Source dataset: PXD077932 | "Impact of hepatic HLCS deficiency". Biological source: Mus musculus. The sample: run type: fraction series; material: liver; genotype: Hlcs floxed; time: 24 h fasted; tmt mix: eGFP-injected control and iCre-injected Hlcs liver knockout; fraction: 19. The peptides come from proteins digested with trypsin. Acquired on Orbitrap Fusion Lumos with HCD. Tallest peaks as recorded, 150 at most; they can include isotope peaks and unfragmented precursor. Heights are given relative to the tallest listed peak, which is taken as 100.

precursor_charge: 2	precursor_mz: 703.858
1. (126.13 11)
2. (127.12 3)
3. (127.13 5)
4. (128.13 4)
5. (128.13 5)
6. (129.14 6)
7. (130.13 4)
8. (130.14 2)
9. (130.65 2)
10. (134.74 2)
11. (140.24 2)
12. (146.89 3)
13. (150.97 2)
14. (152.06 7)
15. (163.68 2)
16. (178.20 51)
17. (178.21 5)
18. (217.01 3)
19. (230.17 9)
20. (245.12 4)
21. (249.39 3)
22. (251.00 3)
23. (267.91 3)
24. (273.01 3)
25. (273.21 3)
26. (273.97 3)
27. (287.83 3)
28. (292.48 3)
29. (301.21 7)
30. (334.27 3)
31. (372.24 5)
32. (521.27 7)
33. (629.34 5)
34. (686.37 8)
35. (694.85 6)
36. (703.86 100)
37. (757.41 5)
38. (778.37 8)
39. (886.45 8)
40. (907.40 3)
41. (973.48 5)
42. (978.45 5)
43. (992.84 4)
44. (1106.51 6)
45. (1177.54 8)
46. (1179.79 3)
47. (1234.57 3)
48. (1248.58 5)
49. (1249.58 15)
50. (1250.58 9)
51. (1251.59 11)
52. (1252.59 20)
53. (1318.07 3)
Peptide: (tmt)-AAGAEGAESTASR (prob. 0.99)
PTMs: a TMT 6/10/11-plex tag on the N-terminus
Chemical formula: C53[13C]4H96N17[15N]O23
Backbone bonds with an ion: 9 of 12
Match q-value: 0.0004
Source protein: Isoform 2 of NHS-like protein 3 (Nhsl3, A2A7S8-2)
Location: 47-59
Species: Mus musculus
Assignments:
mz,ion
703.86,precursor²⁺
126.13,reporter
230.17,cleaved tag
886.45,b8
686.37,b6
778.37,y8
521.27,y5
301.21,b1
1106.51,y12
694.85,precursor-H2O²⁺
129.14,reporter
127.13,reporter
128.13,reporter
629.34,b5
372.24,b2
978.45,y10
757.41,b7
973.48,b9
128.13,reporter
130.13,reporter
245.12,y2-NH3
273.21,a1
907.40,y9
127.12,reporter
130.14,reporter